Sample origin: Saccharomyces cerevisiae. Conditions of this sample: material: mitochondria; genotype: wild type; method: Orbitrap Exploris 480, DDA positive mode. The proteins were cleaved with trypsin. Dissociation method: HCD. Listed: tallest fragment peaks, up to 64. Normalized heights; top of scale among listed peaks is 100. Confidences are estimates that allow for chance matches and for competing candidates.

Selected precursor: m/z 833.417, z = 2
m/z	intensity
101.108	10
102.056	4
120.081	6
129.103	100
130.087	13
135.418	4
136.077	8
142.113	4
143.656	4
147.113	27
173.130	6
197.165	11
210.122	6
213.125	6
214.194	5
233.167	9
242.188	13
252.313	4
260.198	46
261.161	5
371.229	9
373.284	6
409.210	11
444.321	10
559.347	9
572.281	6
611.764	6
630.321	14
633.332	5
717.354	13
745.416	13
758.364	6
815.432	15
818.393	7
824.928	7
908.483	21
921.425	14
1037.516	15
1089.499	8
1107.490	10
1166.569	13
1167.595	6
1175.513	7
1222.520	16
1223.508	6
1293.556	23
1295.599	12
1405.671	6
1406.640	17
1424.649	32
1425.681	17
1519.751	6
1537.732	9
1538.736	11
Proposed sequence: KIEEEEYGEDAILK
P(correct): 0.99
Mods: none
Calculated monoisotopic mass: 1664.8145 Da
Bonds covered: 12 of 13
Organism: Saccharomyces cerevisiae
Interpreted peaks:
101.108	10	a_1
102.056	4	imm(E)
120.081	6	?
129.103	100	y_1-H2O
130.087	13	y_1-NH3
135.418	4	?
136.077	8	imm(Y)
142.113	4	?
143.656	4	?
147.113	27	y_1
173.130	6	?
197.165	11	?
210.122	6	?
213.125	6	?
214.194	5	a_2
233.167	9	?
242.188	13	b_2
252.313	4	?
260.198	46	y_2
261.161	5	?
371.229	9	b_3
373.284	6	y_3
409.210	11	?
444.321	10	y_4
559.347	9	y_5
572.281	6	?
611.764	6	b_10++
630.321	14	?
633.332	5	?
717.354	13	?
745.416	13	y_7
758.364	6	b_6
815.432	15	?
818.393	7	?
824.928	7	?
908.483	21	y_8
921.425	14	b_7
1037.516	15	y_9
1089.499	8	?
1107.490	10	b_9
1166.569	13	y_10
1167.595	6	?
1175.513	7	?
1222.520	16	b_10
1223.508	6	?
1293.556	23	b_11
1295.599	12	y_11
1405.671	6	?
1406.640	17	b_12
1424.649	32	y_12
1425.681	17	?
1519.751	6	?
1537.732	9	y_13
1538.736	11	y_13 13C